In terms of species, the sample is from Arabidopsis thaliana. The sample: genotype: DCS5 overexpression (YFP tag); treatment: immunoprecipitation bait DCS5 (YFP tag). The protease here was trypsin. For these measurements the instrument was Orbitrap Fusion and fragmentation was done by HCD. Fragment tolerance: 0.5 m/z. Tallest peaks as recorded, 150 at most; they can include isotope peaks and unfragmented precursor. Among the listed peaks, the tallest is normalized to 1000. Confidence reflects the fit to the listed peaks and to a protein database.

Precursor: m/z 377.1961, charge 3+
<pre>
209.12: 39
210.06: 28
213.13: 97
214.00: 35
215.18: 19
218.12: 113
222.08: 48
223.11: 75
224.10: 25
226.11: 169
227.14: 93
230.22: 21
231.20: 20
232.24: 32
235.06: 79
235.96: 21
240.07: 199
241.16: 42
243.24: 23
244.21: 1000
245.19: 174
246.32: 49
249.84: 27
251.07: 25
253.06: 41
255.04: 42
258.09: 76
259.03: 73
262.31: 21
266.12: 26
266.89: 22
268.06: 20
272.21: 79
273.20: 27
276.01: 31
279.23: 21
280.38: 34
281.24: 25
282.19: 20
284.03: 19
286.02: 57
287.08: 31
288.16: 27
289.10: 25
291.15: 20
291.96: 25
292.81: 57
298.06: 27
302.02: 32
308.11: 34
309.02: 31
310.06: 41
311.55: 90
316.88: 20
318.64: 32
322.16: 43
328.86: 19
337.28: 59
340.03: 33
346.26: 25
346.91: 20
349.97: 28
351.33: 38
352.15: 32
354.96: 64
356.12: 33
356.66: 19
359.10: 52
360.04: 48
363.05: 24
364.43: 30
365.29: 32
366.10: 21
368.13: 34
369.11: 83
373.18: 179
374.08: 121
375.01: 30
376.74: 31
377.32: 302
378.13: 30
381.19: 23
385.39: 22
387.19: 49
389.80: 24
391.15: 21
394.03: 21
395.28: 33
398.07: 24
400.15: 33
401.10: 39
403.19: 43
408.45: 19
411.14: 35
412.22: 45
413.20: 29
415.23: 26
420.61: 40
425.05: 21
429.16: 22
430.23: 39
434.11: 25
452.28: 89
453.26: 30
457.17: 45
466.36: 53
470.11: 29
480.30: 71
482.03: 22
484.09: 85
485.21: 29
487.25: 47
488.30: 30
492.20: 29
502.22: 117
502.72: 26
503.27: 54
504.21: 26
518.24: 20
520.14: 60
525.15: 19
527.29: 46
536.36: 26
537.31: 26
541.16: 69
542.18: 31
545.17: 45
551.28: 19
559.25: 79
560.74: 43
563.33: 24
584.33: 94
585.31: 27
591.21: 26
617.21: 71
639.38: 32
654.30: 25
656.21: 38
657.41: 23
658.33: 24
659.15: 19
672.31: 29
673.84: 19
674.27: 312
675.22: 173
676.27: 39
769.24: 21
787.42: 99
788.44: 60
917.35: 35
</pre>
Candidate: VIGDEKEDPK (almost certain)
Modified residues: none | Elemental formula: C48H80N12O19 | Monoisotopic mass: 1128.5663 Da | Precursor error: +0.2 ppm | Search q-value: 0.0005 | Taxon: Arabidopsis thaliana | Observed mass: 1128.566 Da
Marked peaks:
- y2, 244.21
- y6^2, 373.18
- y2-H2O, 226.11
- b2, 213.13